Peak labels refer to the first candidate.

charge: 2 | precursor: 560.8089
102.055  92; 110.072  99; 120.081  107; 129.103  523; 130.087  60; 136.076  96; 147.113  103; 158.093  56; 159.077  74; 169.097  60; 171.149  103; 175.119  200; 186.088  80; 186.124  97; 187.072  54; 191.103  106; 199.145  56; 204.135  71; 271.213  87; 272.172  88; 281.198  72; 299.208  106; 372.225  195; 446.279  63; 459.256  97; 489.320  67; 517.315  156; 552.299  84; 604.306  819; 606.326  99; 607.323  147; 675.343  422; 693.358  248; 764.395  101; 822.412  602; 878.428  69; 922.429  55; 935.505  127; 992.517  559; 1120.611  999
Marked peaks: y(1) +R at 175.119, y(6) at 604.306, y(7) +A at 675.343, y(8) +F at 822.412, y(9) +I at 935.505, y(10) +G at 992.517, b(2) +KG at 186.124, b(3) +I at 299.208, b(4) +F at 446.279, b(5) +A at 517.315, y(1)-NH3 at 158.093, b(2)-NH3 at 169.097, b(3)-H2O at 281.198, a(3) at 271.213, a(5) at 489.320, precursor-NH3 2+ at 552.299, precursor at 1120.611, internal-SA at 159.077, imm(F) at 120.081
Putative peptide: KGIFAPSASSR, 99%
Chemical formula: C49H81N15O15 | Calculated monoisotopic mass: 1119.6037 Da | Precursor error: -0.4 ppm | Backbone bonds with an ion: 6 of 10 | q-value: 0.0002 | Order not fixed by the main ion series: P6-S10

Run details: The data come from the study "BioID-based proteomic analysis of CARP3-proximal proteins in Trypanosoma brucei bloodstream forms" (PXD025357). Organism(s): Trypanosoma brucei. Experimental condition: material: cells; time: bloodstream form. Digested with trypsin. Run on Q Exactive. The software merged each recognised isotope cluster into one peak at charge 1.